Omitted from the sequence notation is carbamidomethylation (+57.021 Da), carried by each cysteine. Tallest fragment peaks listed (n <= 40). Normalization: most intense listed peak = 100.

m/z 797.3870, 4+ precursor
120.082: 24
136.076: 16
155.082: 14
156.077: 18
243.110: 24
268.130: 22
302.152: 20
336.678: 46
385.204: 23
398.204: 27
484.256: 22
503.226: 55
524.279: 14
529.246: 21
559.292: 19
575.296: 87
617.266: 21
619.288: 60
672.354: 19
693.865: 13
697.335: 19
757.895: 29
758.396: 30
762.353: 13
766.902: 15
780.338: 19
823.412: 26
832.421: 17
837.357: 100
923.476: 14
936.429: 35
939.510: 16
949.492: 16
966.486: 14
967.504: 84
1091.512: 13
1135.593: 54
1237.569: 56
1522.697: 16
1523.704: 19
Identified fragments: y1 156.077 | y2 243.110 | y4 503.226 | y5 617.266 | y6 780.338 | y7 837.357 | y8 936.429 | y11 1237.569 | y11++ 619.288 | y14 1522.697 | b5 575.296 | b6 672.354 | b6++ 336.678 | b7++ 385.204 | b9 967.504 | b9++ 484.256 | b11 1135.593 | b15++ 766.902 | b16++ 832.421 | b9-H2O 949.492 | b11-H2O++ 559.292 | b14-H2O++ 693.865 | b15-H2O++ 757.895 | b16-H2O++ 823.412 | a9 939.510 | int(PG) 155.082 | int(PGF) 302.152 | int(PATQ) 398.204 | int(PATQM) 529.246 | imm. F 120.082 | imm. Y 136.076 | b15-H2O++ iso1 758.396 | y14 iso1 1523.704
Putative peptide: RPSYAPPPTPAPATQMPSTPGFVGYNPYSH with an M+1 precursor - 90%
Elemental formula: C146H209N37O42S; Neutral mass: 3185.519 Da (M+1 peak)

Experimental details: The analysed material came from Homo sapiens. Frag. method: HCD.